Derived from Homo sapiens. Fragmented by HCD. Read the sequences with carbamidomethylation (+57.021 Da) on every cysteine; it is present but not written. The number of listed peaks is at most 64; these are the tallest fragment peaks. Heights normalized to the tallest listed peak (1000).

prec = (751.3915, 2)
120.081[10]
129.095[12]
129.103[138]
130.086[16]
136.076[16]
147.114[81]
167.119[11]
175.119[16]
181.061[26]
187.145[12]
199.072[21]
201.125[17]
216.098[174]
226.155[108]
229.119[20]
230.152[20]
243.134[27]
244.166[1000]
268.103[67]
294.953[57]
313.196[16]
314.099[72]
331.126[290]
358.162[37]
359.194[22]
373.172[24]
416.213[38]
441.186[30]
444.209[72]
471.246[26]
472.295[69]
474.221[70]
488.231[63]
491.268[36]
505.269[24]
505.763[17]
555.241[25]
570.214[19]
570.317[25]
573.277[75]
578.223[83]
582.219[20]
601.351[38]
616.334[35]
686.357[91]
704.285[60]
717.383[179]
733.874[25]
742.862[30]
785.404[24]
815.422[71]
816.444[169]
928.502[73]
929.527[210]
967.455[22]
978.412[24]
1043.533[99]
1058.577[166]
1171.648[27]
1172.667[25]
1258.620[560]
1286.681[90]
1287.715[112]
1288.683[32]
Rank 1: SQDLELVTKEDPK (99%)
Mods: none
Molecular formula: C64H108N16O25
Precursor mass error: +0.9 ppm
Share of listed intensity explained: 74%
Species: Homo sapiens
Residues whose order the peaks leave open: S1-Q2
Fragment annotation:
120.081[10] = unknown
129.095[12] = unknown
129.103[138] = y1-H2O
130.086[16] = y1-NH3
136.076[16] = unknown
147.114[81] = y1
167.119[11] = unknown
175.119[16] = unknown
181.061[26] = unknown
187.145[12] = unknown
199.072[21] = b2-NH3
201.125[17] = internal VT
216.098[174] = b2
226.155[108] = y2-H2O
229.119[20] = internal DL
230.152[20] = internal TK
243.134[27] = internal LE
244.166[1000] = y2
268.103[67] = unknown
294.953[57] = unknown
313.196[16] = unknown
314.099[72] = b3-NH3
331.126[290] = b3
358.162[37] = internal DLE
359.194[22] = y3
373.172[24] = internal KED
416.213[38] = a4
441.186[30] = unknown
444.209[72] = b4
471.246[26] = internal DLEL
472.295[69] = unknown
474.221[70] = internal TKED
488.231[63] = y4
491.268[36] = unknown
505.269[24] = unknown
505.763[17] = unknown
555.241[25] = b5-H2O
570.214[19] = unknown
570.317[25] = unknown
573.277[75] = unknown
578.223[83] = unknown
582.219[20] = unknown
601.351[38] = unknown
616.334[35] = y5
686.357[91] = unknown
704.285[60] = unknown
717.383[179] = y6
733.874[25] = unknown
742.862[30] = unknown
785.404[24] = b7
815.422[71] = unknown
816.444[169] = y7
928.502[73] = unknown
929.527[210] = y8
967.455[22] = unknown
978.412[24] = unknown
1043.533[99] = unknown
1058.577[166] = y9
1171.648[27] = y10
1172.667[25] = unknown
1258.620[560] = b11
1286.681[90] = y11
1287.715[112] = unknown
1288.683[32] = unknown